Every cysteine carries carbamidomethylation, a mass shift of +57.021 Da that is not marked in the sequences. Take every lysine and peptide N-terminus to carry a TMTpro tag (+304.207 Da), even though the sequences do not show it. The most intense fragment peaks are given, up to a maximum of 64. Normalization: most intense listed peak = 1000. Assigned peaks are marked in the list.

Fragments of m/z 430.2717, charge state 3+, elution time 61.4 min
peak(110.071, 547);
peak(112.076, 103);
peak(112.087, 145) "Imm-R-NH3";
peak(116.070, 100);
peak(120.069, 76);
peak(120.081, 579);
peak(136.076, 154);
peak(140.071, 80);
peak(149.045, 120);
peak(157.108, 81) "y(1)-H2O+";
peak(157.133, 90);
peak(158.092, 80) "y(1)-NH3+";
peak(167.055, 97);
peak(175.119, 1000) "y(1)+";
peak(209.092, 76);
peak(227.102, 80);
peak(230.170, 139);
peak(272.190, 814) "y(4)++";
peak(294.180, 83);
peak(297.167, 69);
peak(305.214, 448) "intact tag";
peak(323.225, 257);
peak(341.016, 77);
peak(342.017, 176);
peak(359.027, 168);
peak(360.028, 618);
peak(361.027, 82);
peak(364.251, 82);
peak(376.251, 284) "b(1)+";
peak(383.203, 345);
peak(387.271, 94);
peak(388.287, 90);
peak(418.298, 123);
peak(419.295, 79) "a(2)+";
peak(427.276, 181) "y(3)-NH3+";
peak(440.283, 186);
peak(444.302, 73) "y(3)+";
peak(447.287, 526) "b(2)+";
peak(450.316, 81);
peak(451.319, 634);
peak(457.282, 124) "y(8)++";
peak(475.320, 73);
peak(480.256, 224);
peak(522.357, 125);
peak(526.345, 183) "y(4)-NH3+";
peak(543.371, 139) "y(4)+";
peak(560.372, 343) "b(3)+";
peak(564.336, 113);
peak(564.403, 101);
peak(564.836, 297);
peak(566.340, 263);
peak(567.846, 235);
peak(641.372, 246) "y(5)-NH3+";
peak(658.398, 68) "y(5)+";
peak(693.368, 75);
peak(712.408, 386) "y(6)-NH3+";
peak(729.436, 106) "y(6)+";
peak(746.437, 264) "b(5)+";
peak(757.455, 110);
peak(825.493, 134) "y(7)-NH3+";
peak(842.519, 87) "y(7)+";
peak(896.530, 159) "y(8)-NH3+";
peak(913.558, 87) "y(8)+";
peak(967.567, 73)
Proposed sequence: AALADVLRR
Reliability: high, 99%
Mods: only the fixed ones
Elemental formula: C50[13C]7H102N16[15N]2O15
Calculated monoisotopic mass: 1287.7948 Da
Backbone bonds with an ion: 7 of 8
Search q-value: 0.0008
From protein: Echinoderm microtubule-associated protein-like 4 (EML4, Q9HC35)
Precursor neutral mass: 1287.793 Da

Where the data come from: Sample organism: Homo sapiens. Proteolysis: trypsin. Instrument = Orbitrap Exploris 480; fragmentation = HCD.